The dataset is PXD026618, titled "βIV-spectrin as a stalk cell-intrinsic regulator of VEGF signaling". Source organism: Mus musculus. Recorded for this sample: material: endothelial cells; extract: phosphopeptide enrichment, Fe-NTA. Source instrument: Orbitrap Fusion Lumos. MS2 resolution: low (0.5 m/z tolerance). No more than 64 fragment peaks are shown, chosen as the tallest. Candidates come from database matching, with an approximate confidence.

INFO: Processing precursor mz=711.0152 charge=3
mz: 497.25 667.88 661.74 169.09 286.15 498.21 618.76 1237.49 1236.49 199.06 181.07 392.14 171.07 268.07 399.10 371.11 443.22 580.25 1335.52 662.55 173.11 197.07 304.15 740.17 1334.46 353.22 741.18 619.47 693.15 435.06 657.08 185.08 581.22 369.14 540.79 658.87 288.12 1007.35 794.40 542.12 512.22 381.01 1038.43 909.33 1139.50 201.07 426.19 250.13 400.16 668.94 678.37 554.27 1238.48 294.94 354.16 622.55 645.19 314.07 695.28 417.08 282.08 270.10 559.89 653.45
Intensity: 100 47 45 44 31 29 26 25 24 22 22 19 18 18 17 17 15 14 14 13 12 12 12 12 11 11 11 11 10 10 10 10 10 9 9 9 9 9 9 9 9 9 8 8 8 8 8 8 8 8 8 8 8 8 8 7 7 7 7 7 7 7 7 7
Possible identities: {"ESSIIAPVPTEDVDT[Phospho]PPRK": "99%"}
Formula: C89H148N23O35P | Matched intensity: 42% | Organism: Mus musculus | Neutral mass: 2130.024 Da
Ions assigned:
497.25  y4
667.88  y11++
286.15  y2-NH3 or b3-H2O
1237.49  y10
1236.49  y11-H3PO4
199.06  b2-H2O
580.25  y5-H3PO4
304.15  b3
1334.46  y11
619.47  y10++
658.87  y11-H2O++
1007.35  y8
794.40  y7-H3PO4
512.22  b5-H2O
1038.43  y9-H3PO4
909.33  y8-H3PO4 or y17-H3PO4++
1139.50  y10-H3PO4
678.37  y5
1238.48  y10 M+1
695.28  y6-H3PO4
417.08  b4
559.89  y9-H2O++